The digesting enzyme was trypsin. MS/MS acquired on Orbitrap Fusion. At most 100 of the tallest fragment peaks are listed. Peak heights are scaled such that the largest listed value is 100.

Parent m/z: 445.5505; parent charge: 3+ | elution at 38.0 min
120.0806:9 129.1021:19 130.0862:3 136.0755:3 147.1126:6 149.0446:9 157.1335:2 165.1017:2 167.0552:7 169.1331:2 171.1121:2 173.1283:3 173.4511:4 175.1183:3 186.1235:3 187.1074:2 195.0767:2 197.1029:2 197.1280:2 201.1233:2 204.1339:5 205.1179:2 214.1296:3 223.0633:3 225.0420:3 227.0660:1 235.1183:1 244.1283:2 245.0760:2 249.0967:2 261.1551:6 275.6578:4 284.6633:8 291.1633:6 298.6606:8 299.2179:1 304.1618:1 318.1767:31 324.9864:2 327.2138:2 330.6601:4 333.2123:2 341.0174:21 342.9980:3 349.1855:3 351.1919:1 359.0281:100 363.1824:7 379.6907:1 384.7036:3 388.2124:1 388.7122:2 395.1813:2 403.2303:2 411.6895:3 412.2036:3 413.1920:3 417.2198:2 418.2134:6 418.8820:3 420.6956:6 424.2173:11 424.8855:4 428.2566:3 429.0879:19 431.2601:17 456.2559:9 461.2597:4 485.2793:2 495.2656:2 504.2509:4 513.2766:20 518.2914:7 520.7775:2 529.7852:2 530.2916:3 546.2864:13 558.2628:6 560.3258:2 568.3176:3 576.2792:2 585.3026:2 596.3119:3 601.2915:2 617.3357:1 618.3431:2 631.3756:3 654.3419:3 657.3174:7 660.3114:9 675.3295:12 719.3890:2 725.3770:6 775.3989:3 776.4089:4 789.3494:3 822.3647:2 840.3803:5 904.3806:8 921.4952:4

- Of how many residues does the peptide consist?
  A total of 13 residues.

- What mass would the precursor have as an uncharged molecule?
  Evaluating 3 × (m/z − 1.00728) gives 1333.630 Da.

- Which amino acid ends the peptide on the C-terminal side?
  Residue: lysine (K).

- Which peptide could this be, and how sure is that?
  GRIEGM(ox)EDIGGGK - 0.99

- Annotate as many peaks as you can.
  147.1126 y1
204.1339 y2
261.1551 y3
318.1767 y4
431.2601 y5
546.2864 y6
675.3295 y7
822.3647 y8
411.6895 y8++
214.1296 b2
327.2138 b3
456.2559 b4
513.2766 b5
660.3114 b6
330.6601 b6++
789.3494 b7
395.1813 b7++
904.3806 b8
129.1021 y1-H2O
130.0862 y1-NH3
186.1235 y2-H2O
187.1074 y2-NH3
244.1283 y3-NH3
657.3174 y7-H2O
197.1029 b2-NH3
495.2656 b5-H2O
596.3119 b6-CH4SO
840.3803 b8-CH4SO
299.2179 a3
485.2793 a5
424.2173 precursor-CH4SO+++

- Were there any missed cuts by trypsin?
  1, namely after R2.

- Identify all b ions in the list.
  b2, b3, b4, b5, b6, b7 and b8.